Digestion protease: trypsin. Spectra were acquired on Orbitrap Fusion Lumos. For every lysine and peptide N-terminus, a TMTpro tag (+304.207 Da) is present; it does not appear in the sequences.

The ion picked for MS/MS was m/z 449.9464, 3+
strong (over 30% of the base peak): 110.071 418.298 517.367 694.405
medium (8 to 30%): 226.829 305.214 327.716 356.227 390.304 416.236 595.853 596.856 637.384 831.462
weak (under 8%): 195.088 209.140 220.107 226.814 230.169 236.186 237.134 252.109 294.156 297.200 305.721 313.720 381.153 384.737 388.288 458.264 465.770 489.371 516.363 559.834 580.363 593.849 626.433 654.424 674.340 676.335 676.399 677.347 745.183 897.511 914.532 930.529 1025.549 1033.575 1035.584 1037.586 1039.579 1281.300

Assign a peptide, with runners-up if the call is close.
IVHGGEK 99%

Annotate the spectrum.
580.363,y2
637.384,y3
694.405,y4
831.462,y5
416.236,y5^2
930.529,y6
465.770,y6^2
418.298,b1
517.367,b2
654.424,b3
327.716,b3^2
356.227,b4^2
384.737,b5^2
897.511,b6
676.399,y4-H2O
390.304,a1
489.371,a2
626.433,a3
195.088,int HG
209.140,int VH-CO
237.134,int VH
252.109,int HGG
294.156,int VHG
381.153,int HGGE
110.071,immonium H
305.214,intact tag